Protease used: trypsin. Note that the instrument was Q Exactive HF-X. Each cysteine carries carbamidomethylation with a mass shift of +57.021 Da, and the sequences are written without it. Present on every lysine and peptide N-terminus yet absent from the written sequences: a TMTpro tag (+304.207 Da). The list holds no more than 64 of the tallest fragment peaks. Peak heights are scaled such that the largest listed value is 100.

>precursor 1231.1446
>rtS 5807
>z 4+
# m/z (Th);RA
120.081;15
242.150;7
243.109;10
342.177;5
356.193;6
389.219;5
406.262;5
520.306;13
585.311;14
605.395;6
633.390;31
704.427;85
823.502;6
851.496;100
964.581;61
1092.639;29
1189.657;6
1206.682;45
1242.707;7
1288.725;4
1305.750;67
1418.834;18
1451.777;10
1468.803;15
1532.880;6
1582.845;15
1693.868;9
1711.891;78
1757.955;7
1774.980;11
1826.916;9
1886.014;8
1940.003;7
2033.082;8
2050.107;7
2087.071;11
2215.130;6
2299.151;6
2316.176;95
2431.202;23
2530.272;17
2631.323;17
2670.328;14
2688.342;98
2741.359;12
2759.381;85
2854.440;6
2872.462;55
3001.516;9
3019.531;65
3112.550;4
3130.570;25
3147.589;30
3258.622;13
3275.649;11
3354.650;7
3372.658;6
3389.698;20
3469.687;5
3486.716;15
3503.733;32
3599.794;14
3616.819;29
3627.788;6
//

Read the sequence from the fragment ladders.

Precursor m/z = 1231.1446, charge = 4+, neutral mass = 4920.549 Da.

y fragments, read from the C-terminus, starting with one water and one proton (19.018):
y? 585.311: +566.293 = residues left unassigned
y? 1242.707: +657.396 = residues left unassigned
y? 1468.803: +226.096 = a gap that could be E + P
y? 1582.845: +114.042 = N
y? 1711.891: +129.046 = E
y? 1826.916: +115.025 = D
y? 1940.003: +113.087 = L/I
y? 2087.071: +147.068 = F
y? 2215.130: +128.059 = Q
y? 2316.176: +101.046 = T
y? 2431.202: +115.026 = D
y? 2530.272: +99.070 = V
y? 2631.323: +101.051 = T
y? 2688.342: +57.019 = G
y? 2759.381: +71.039 = A
y? 2872.462: +113.081 = L/I
y? 3019.531: +147.069 = F
y? 3147.589: +128.058 = Q
y? 3275.649: +128.060 = Q
y? 3389.698: +114.049 = N
y? 3503.733: +114.035 = N
y? 3616.819: +113.086 = L/I
Last y ion to MH+: 1304.74 = residues left unassigned

b series, read from the N-terminus, starting from a proton (1.007):
b1 406.262: +405.255 = T with the terminal +304.21
b2 520.306: +114.044 = N
b3 633.390: +113.084 = L/I
b4 704.427: +71.037 = A
b5 851.496: +147.069 = F
b6 964.581: +113.085 = L/I
b7 1092.639: +128.058 = Q
b8 1206.682: +114.043 = N
b9 1305.750: +99.068 = V
b10 1418.834: +113.084 = L/I
b11 1532.880: +114.046 = N
b13 1774.980: +242.100 = a gap that could be N + Q
b15 2050.107: +275.127 = a gap that could be F + Q

These steps get as far as TNLAFLQNVLNNQQFLAGTVDTQFLDEN[226.096 Da][657.396 Da][566.293 Da], leaving the gaps open. Any L could be I.

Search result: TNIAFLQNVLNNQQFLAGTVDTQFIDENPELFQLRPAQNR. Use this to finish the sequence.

Gap 226.096 -> PE (226.095)
Gap 657.396 -> LFQLR (657.396)
Gap 566.293 -> PAQNR (566.292)
The whole peptide comes to 4920.548 Da, against 4920.549 measured.

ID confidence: near certain, 99%
Ions assigned:
ion	m/z
immonium F	120.081
int. LQ	242.150
int. QN	243.109
int. QNV	342.177
int. LQN	356.193
int. FLQ	389.219
b1+	406.262
b2+	520.306
y5+	585.311
a3+	605.395
b3+	633.390
b4+	704.427
a5+	823.502
b5+	851.496
b6+	964.581
b7+	1092.639
b8-NH3+	1189.657
b8+	1206.682
y10+	1242.707
b9-NH3+	1288.725
b9+	1305.750
b10+	1418.834
y12-NH3+	1451.777
y12+	1468.803
b11+	1532.880
y13+	1582.845
y14-H2O+	1693.868
y14+	1711.891
b13-NH3+	1757.955
b13+	1774.980
y15+	1826.916
b14-NH3+	1886.014
y16+	1940.003
b15-NH3+	2033.082
b15+	2050.107
y17+	2087.071
y18+	2215.130
y19-NH3+	2299.151
y19+	2316.176
y20+	2431.202
y21+	2530.272
y22+	2631.323
y23-H2O+	2670.328
y23+	2688.342
y24-H2O+	2741.359
y24+	2759.381
y25-H2O+	2854.440
y25+	2872.462
y26-H2O+	3001.516
y26+	3019.531
y27-NH3+	3130.570
y27+	3147.589
y28-NH3+	3258.622
y28+	3275.649
y29-NH3+	3372.658
y29+	3389.698
y30-NH3+	3486.716
y30+	3503.733
y31-NH3+	3599.794
y31+	3616.819